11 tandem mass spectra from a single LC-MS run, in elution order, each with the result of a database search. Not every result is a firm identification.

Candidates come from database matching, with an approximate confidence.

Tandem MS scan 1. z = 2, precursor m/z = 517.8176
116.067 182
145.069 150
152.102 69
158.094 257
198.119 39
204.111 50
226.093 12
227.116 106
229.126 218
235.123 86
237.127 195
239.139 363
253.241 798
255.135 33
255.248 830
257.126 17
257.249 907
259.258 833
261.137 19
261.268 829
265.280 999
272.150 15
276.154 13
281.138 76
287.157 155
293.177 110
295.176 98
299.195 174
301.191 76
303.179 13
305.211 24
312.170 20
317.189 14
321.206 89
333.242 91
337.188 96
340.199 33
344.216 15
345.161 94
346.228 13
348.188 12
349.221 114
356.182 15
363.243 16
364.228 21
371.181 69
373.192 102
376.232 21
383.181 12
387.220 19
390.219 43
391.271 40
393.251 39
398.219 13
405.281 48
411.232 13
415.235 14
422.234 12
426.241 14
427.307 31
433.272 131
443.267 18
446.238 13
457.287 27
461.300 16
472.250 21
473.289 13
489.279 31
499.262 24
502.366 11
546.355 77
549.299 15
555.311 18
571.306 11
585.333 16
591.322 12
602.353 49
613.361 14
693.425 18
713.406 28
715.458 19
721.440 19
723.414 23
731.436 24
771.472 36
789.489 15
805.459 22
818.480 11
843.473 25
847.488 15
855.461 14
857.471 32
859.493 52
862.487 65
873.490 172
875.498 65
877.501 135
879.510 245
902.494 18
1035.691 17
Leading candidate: (+304.21)-QLVSGAR (prob. 0.85)
Molecular formula: C38[13C]7H80N12[15N]2O13
Order not shown by the fragments: V3-S4, A6-R7
Explained peaks: 158.094 y(1)-NH3+; 229.126 y(2)-NH3+; 293.177 y(6)-NH3++; 303.179 y(3)+; 405.281 a(1)+; 433.272 b(1)+; 472.250 y(5)-NH3+; 489.279 y(5)+; 546.355 b(2)+; 585.333 y(6)-NH3+; 602.353 y(6)+; 771.472 b(5)-H2O+; 789.489 b(5)+; 843.473 b(6)-NH3+

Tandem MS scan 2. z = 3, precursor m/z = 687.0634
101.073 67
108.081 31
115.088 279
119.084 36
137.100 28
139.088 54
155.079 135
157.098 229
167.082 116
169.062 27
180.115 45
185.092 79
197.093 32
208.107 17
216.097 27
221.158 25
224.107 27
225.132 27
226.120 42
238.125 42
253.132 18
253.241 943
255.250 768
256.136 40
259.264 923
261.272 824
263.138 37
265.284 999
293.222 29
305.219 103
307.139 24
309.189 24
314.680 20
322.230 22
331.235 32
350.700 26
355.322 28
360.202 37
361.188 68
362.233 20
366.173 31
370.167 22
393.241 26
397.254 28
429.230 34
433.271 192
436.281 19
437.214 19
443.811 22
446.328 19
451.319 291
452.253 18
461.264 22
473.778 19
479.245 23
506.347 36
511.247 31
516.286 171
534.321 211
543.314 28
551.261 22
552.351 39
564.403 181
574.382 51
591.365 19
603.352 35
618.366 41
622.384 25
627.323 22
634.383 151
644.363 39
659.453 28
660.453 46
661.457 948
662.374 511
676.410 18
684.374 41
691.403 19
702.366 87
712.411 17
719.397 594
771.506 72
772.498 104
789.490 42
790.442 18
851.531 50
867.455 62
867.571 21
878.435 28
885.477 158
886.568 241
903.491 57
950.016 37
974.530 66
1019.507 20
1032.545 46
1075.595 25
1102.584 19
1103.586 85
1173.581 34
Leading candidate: (+304.21)-GATQGPSAGAAPQPIK(+304.21) (prob. 0.99)
Molecular formula: C78[13C]14H153N21[15N]4O27
Order not shown by the fragments: P6-S7, G9-A10, P12-Q13
Explained peaks: 216.097 internal SAG; 331.235 y(3)++; 362.233 b(1)+; 433.271 b(2)+; 451.319 y(1)+; 534.321 b(3)+; 564.403 y(2)+; 634.383 a(4)+; 644.363 b(4)-H2O+; 661.457 y(3)+; 662.374 b(4)+; 691.403 a(5)+; 702.366 b(5)-NH3+; 719.397 b(5)+; 771.506 y(4)-H2O+; 772.498 y(4)-NH3+; 885.477 b(7)-H2O+; 886.568 y(5)+; 903.491 b(7)+; 974.530 b(8)+; 1102.584 b(10)+

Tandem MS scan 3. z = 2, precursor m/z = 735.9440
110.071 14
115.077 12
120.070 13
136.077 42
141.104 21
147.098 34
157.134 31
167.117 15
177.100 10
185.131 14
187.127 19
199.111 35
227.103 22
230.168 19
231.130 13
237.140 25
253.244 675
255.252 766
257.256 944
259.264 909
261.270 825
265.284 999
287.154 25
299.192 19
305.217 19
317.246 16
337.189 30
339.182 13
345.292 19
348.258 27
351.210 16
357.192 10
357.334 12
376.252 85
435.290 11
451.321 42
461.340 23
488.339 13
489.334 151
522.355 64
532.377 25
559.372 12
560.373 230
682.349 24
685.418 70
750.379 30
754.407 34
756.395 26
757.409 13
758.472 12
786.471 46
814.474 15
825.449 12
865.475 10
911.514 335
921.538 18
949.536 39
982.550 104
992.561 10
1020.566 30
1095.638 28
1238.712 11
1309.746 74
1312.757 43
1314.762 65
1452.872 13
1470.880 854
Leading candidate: (+304.21)-ALAPEYAK(+304.21) (prob. 0.99)
Molecular formula: C56[13C]14H113N11[15N]4O18
Order not shown by the fragments: none
Explained peaks: 136.077 Imm-Y; 305.217 tag ion; 348.258 a(1)+; 376.252 b(1)+; 451.321 y(1)+; 461.340 a(2)+; 489.334 b(2)+; 522.355 y(2)+; 532.377 a(3)+; 560.373 b(3)+; 685.418 y(3)+; 758.472 a(5)+; 786.471 b(5)+; 814.474 y(4)+; 911.514 y(5)+; 921.538 a(6)+; 949.536 b(6)+; 982.550 y(6)+; 1020.566 b(7)+; 1095.638 y(7)+; 1470.880 precursor+

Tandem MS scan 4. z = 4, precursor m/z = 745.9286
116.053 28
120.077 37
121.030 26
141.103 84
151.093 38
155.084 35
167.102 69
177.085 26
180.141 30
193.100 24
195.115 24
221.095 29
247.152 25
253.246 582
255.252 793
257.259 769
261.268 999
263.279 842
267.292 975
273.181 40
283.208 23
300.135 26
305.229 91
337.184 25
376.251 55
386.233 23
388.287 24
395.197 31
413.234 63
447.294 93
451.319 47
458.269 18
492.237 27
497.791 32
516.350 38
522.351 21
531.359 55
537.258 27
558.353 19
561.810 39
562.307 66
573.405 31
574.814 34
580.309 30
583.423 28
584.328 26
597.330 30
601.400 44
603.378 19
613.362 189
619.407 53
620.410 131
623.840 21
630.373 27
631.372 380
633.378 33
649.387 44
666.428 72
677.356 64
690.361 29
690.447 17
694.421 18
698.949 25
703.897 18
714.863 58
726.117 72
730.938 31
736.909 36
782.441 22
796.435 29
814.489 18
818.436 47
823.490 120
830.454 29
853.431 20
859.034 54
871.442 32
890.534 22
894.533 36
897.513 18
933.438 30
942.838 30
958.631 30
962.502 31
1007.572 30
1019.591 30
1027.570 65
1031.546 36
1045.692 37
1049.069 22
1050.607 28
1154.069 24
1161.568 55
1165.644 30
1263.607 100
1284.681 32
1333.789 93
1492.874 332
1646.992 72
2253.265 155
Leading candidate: (+304.21)-AAPSPPPAEAAAPK(+304.21)PEAEAPAK(+304.21) (prob. 0.90)
Molecular formula: C116[13C]21H221N27[15N]6O39
Order not shown by the fragments: P3-S4, P6-A10, P13-E16, A17-E18
Explained peaks: 376.251 b(1)+; 447.294 b(2)+; 451.319 y(1)+; 516.350 a(3)+; 522.351 y(2)+; 601.400 y(3)-H2O+; 603.378 a(4)+; 613.362 b(4)-H2O+; 619.407 y(3)+; 631.372 b(4)+; 690.447 y(4)+; 814.489 y(10)-H2O++; 823.490 y(10)++; 890.534 y(6)+; 894.533 y(12)++; 2253.265 y(17)+

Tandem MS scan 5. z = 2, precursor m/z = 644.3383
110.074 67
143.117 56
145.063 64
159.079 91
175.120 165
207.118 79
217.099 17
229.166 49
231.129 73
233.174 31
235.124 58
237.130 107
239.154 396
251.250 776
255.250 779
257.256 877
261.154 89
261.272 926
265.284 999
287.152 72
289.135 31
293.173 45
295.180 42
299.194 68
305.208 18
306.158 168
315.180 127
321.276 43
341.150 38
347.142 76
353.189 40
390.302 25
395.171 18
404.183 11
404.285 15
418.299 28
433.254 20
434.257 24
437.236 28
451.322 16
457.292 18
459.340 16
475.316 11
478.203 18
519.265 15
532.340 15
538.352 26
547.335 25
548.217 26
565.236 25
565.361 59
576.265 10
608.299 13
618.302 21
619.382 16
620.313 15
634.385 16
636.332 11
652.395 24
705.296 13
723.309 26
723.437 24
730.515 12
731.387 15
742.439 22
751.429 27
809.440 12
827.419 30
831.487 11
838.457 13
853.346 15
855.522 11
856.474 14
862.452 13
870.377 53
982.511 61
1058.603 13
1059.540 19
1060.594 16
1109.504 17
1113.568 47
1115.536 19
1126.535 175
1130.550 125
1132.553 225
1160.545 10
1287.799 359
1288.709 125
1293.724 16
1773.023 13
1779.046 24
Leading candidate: (+304.21)-LFSASGDMR (prob. 0.90)
Molecular formula: C49[13C]7H91N13[15N]2O17S
Order not shown by the fragments: G6-D7
Explained peaks: 175.120 y(1)+; 289.135 y(2)-NH3+; 306.158 y(2)+; 390.302 a(1)+; 418.299 b(1)+; 478.203 y(4)+; 548.217 y(5)-NH3+; 565.236 y(5)+; 565.361 b(2)+; 634.385 b(3)-H2O+; 652.395 b(3)+; 705.296 y(7)-H2O+; 723.309 y(7)+; 723.437 b(4)+; 853.346 y(8)-NH3+; 870.377 y(8)+; 982.511 b(7)+; 1113.568 b(8)+

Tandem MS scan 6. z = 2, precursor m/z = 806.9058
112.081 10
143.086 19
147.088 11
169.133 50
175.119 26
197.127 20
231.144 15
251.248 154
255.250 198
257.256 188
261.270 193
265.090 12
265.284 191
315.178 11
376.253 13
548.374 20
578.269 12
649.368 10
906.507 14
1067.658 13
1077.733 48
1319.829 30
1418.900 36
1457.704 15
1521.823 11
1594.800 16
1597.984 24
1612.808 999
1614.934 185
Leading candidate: (+304.21)-AAAMSAVEAATC(+57.02)R (prob. 0.90)
Molecular formula: C59[13C]7H114N18[15N]2O22S2
Order not shown by the fragments: A2-M4, S5-V7, A9-C12
Explained peaks: 175.119 y(1)+; 376.253 b(1)+; 578.269 y(5)+; 649.368 b(4)+; 906.507 b(7)+; 1612.808 precursor+

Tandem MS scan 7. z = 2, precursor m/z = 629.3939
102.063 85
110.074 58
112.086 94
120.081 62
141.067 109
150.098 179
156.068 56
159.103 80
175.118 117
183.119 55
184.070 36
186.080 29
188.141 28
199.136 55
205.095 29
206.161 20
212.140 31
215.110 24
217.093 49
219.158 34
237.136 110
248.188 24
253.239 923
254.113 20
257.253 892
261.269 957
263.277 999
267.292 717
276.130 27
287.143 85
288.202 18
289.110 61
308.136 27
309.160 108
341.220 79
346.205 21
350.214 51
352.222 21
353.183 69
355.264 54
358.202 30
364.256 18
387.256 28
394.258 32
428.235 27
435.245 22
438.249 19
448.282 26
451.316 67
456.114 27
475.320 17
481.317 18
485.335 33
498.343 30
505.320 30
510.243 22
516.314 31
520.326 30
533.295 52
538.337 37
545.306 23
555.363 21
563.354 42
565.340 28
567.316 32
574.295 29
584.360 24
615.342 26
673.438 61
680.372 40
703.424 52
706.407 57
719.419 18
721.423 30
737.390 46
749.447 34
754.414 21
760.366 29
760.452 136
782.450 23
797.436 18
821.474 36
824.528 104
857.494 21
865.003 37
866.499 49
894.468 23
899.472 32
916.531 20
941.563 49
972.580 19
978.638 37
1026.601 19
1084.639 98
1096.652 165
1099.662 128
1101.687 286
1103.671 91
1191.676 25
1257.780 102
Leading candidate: (+304.21)-EVVAGPLLR (prob. 0.90)
Molecular formula: C51[13C]7H101N13[15N]2O15
Order not shown by the fragments: V2-A4
Explained peaks: 112.086 Imm-R-NH3; 175.118 y(1)+; 288.202 y(2)+; 481.317 y(4)-NH3+; 498.343 y(4)+; 538.337 y(5)-NH3+; 555.363 y(5)+; 703.424 b(4)+; 760.452 b(5)+; 824.528 y(8)+; 857.494 b(6)+; 1257.780 precursor+

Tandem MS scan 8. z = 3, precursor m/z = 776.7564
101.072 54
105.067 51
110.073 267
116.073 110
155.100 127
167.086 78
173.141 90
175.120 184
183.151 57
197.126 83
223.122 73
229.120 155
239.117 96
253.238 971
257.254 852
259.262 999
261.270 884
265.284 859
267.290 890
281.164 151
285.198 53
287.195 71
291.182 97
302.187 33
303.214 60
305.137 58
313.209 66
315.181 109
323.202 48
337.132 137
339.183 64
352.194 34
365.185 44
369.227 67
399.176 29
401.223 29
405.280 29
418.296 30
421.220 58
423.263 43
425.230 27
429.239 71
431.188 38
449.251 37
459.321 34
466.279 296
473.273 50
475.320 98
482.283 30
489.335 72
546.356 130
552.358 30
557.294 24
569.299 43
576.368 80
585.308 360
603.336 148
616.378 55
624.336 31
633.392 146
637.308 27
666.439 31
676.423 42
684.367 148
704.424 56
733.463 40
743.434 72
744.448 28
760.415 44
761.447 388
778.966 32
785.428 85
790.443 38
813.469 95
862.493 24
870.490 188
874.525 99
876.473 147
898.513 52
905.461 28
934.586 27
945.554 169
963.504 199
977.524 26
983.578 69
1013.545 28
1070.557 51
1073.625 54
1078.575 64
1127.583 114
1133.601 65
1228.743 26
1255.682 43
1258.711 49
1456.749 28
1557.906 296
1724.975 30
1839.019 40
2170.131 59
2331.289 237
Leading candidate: (+304.21)-VAASQLAQQGGDLTVPAGGQR (prob. 0.99)
Molecular formula: C92[13C]7H167N29[15N]2O33
Order not shown by the fragments: V1-A2, P16-Q20
Explained peaks: 101.072 Imm-Q; 175.120 y(1)+; 475.320 b(2)+; 546.356 b(3)+; 585.308 y(6)+; 633.392 b(4)+; 684.367 y(7)+; 743.434 b(5)-H2O+; 761.447 b(5)+; 785.428 y(8)+; 874.525 b(6)+; 898.513 y(9)+; 945.554 b(7)+; 1013.545 y(10)+; 1070.557 y(11)+; 1073.625 b(8)+; 1127.583 y(12)+; 1258.711 b(10)+

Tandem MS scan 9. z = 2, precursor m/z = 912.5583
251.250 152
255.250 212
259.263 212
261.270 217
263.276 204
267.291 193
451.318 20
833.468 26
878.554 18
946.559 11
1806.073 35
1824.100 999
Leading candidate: (+304.21)-SVGDVALSQIVK(+304.21) (prob. 0.90)
Molecular formula: C69[13C]14H144N16[15N]4O24
Order not shown by the fragments: S1-A6, S8-V11
Explained peaks: 451.318 y(1)+; 833.468 b(6)+; 878.554 y(5)+; 946.559 b(7)+; 1824.100 precursor+

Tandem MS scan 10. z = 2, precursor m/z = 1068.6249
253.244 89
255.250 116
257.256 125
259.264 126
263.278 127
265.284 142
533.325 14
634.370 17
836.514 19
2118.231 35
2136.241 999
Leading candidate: (+304.21)-LDTPDLLEVGTVQK(+304.21) (prob. 0.60)
Explained peaks: 533.325 b(2)+; 634.370 b(3)+; 836.514 y(5)+; 2136.241 precursor+

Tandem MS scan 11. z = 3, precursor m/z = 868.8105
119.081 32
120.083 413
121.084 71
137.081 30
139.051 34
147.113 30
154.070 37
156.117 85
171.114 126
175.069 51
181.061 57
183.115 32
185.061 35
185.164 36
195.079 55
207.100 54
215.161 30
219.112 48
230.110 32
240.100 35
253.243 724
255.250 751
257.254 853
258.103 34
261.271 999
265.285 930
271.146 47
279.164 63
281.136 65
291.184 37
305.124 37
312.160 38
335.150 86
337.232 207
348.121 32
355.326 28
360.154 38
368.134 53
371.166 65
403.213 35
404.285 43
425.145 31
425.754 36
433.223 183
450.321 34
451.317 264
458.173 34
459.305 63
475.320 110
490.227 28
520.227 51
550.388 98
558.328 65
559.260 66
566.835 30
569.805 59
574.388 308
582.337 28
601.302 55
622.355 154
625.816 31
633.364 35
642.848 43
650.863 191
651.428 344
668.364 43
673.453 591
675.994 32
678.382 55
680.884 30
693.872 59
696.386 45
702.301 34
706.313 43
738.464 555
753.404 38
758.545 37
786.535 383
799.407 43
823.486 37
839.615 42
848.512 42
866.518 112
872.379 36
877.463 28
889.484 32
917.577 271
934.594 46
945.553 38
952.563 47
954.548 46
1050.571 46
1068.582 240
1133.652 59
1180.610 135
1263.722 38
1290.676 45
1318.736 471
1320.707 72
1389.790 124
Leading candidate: (+304.21)-VAVVLMDTQGAFDSQSTVK(+304.21) (prob. 0.99)
Molecular formula: C102[13C]14H192N24[15N]4O36S
Order not shown by the fragments: D7-T8, Q9-G10, D13-S14
Explained peaks: 120.083 Imm-F; 348.121 internal MDT; 404.285 b(1)+; 451.317 y(1)+; 475.320 b(2)+; 550.388 y(2)+; 574.388 b(3)+; 651.428 y(3)+; 673.453 b(4)+; 738.464 y(4)+; 758.545 a(5)+; 786.535 b(5)+; 848.512 y(5)-H2O+; 866.518 y(5)+; 917.577 b(6)+; 1050.571 y(7)-H2O+; 1068.582 y(7)+; 1133.652 b(8)+; 1318.736 b(10)+; 1389.790 b(11)+

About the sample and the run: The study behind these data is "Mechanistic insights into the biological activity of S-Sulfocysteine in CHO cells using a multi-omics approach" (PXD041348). Sample origin: Cricetulus griseus. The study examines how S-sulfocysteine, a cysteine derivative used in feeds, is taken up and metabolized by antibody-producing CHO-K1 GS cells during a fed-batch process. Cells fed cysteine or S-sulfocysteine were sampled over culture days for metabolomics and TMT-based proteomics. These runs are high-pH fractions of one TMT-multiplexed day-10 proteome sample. Recorded for this sample: run type: fraction series; strain: CHO-K1 GS; material: cells; extract: tryptic peptides, high pH reversed-phase fraction; fraction: fraction 3. Peptides were produced with trypsin as the protease. Acquisition instrument: timsTOF Pro.